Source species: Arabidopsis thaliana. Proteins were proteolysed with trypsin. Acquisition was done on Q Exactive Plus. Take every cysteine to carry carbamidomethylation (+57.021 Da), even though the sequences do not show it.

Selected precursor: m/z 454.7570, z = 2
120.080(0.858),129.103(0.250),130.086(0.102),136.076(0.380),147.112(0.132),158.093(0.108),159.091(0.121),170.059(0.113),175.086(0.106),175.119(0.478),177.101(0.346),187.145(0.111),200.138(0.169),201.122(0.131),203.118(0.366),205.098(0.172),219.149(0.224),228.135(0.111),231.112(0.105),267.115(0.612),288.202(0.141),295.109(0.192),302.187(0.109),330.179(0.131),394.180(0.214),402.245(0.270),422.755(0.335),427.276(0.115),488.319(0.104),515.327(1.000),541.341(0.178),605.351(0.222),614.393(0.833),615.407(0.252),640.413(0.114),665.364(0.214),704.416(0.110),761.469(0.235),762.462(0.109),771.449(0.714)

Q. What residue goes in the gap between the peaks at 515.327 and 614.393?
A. Delta = 99.066; match: valine (V) (residue mass 99.068).

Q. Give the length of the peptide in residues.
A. 7 residues in total.

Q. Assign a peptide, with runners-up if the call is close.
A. M(ox)FVLNIR (prob. 99%)

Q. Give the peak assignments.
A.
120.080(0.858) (F immonium),129.103(0.250) (unknown),130.086(0.102) (unknown),136.076(0.380) (unknown),147.112(0.132) (unknown),158.093(0.108) (y1-17),159.091(0.121) (unknown),170.059(0.113) (unknown),175.086(0.106) (unknown),175.119(0.478) (y1),177.101(0.346) (unknown),187.145(0.111) (unknown),200.138(0.169) (internal LN-28),201.122(0.131) (unknown),203.118(0.366) (unknown),205.098(0.172) (unknown),219.149(0.224) (unknown),228.135(0.111) (internal LN),231.112(0.105) (b2-64),267.115(0.612) (a2),288.202(0.141) (y2),295.109(0.192) (b2),302.187(0.109) (unknown),330.179(0.131) (b3-64),394.180(0.214) (b3),402.245(0.270) (y3),422.755(0.335) (parent-64(2+)),427.276(0.115) (unknown),488.319(0.104) (unknown),515.327(1.000) (y4),541.341(0.178) (unknown),605.351(0.222) (unknown),614.393(0.833) (y5),615.407(0.252) (unknown),640.413(0.114) (unknown),665.364(0.214) (unknown),704.416(0.110) (unknown),761.469(0.235) (y6),762.462(0.109) (unknown),771.449(0.714) (unknown)